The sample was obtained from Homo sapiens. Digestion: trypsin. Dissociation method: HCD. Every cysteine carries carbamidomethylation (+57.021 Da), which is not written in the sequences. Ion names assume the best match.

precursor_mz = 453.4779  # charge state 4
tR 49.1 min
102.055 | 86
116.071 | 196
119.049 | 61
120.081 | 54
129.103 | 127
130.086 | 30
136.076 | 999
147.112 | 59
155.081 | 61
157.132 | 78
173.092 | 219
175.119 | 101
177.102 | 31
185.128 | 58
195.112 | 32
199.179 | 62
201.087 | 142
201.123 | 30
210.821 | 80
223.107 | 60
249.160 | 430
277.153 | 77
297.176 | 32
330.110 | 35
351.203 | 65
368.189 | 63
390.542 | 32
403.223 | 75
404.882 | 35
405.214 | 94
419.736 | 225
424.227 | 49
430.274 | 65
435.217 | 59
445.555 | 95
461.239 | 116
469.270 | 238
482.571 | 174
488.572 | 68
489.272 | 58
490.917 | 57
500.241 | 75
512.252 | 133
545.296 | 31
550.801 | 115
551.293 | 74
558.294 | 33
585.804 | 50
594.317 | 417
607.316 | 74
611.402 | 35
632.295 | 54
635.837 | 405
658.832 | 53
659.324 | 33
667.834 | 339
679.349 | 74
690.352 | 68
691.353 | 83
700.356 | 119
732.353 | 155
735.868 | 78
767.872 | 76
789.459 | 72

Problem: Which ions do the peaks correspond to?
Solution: y1+ +R (175.119), y4+ +LAA (430.274), y5+ +D (545.296), y6++ +R (351.203), y7++ +H (419.736), y8++ +V (469.270), y9++ +Y (550.801), y10++ +S (594.317), y11++ +M[+15.9949] (667.834), y11+++ (445.555), y12++ +E (732.353), y12+++ (488.572), y13++ +A (767.872), y13+++ (512.252), b2+ +YL (277.153), y10-NH3++ (585.804), y11-CH4SO++ (635.837), y11-H2O++ (658.832), y11-NH3++ (659.324), y12-CH4SO++ (700.356), y13-CH4SO++ (735.868), a2+ (249.160), int(LA-CO) (157.132), int(AE-CO) (173.092), int(LA) (185.128), int(AE) (201.087), Imm-E (102.055), Imm-Y (136.076)

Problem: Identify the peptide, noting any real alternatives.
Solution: YLAEM[+15.9949]SYVHRDLAAR
Probability: 0.99

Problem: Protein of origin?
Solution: Ephrin type-B receptor 4 (EPHB4, P54760), residues 730 to 744.